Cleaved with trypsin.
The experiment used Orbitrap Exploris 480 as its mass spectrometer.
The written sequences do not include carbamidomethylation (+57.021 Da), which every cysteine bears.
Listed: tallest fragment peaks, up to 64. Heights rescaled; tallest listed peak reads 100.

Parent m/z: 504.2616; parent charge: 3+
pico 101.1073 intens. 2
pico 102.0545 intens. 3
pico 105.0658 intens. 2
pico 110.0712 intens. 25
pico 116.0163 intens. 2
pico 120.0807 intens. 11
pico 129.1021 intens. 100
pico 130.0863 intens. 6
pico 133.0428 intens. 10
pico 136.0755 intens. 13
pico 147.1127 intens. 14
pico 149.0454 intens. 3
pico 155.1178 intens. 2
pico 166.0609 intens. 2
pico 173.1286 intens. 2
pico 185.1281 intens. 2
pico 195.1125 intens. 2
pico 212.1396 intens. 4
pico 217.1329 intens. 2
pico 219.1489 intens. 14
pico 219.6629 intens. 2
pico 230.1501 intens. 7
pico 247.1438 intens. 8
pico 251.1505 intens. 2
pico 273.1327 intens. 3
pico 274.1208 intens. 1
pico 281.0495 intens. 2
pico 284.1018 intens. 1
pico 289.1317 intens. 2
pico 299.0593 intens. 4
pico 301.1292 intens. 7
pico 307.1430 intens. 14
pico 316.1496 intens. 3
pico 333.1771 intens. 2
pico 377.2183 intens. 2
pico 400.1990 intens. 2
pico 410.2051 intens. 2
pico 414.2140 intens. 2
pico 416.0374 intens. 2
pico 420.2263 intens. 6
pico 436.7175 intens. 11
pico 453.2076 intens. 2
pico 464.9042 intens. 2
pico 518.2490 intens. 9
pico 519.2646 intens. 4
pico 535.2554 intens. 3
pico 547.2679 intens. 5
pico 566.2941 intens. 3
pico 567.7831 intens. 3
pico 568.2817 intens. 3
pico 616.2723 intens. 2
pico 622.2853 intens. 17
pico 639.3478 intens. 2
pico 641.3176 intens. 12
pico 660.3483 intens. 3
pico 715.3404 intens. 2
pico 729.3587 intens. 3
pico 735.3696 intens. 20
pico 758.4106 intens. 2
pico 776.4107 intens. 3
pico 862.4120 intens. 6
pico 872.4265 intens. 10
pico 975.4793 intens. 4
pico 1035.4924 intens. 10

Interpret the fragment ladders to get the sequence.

The precursor has m/z 504.2616 and charge 3+, which gives a neutral mass of 1509.763 Da.

y ions, from the C-terminus, starting at water plus a proton (19.018):
y1 147.1127: +128.0949 = K
y2 307.1430: +160.0303 = C(+57.02)
y3 420.2263: +113.0833 = L/I
y4 535.2554: +115.0291 = D
y5 622.2853: +87.0299 = S
y6 735.3696: +113.0843 = L/I
y7 872.4265: +137.0569 = H
y8 1035.4924: +163.0659 = Y
Last y -> MH+ (whole peptide): 475.28 = a gap (residues unknown)

b ladder from the N-terminus, baseline proton = 1.007:
b2 230.1501: +229.1428 = a gap that may be K + T (this step gives no order)
b3 377.2183: +147.0682 = F
b5 639.3478: +262.1295 = a gap that may be V + Y (this step gives no order)
b6 776.4107: +137.0629 = H

Given the precursor mass, the b ion at 377.2183 and the y ion at 1035.4924 break bonds that are 99.07 apart: V

What the steps support is (229.1428 Da)FVYHLSDLCK; they leave the rest open. Read L as L or I.

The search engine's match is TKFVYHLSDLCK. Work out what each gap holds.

229.1428: TK, 229.143 by calculation
Peptide mass: 1509.765 Da (calculated).

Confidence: very high
Explained peaks: 101.1073 imm(K), 110.0712 imm(H), 120.0807 imm(F), 129.1021 y1-H2O, 130.0863 y1-NH3, 133.0428 imm(C(cam)), 136.0755 imm(Y), 147.1127 y1, 212.1396 b2-H2O, 219.1489 FV-CO internal, 230.1501 b2, 247.1438 FV internal, 251.1505 HL internal, 273.1327 YH-CO internal, 274.1208 LC internal, 289.1317 y2-H2O, 301.1292 YH internal, 307.1430 y2, 316.1496 LSD internal, 377.2183 b3, 400.1990 VYH internal, 410.2051 FVY internal, 414.2140 YHL internal, 420.2263 y3, 436.7175 y7(2+), 453.2076 HLSD internal, 518.2490 y8(2+), 535.2554 y4, 547.2679 FVYH internal, 567.7831 y9(2+), 568.2817 y9(2+) M+1, 622.2853 y5, 639.3478 b5, 641.3176 y10(2+), 735.3696 y6, 776.4107 b6, 872.4265 y7, 1035.4924 y8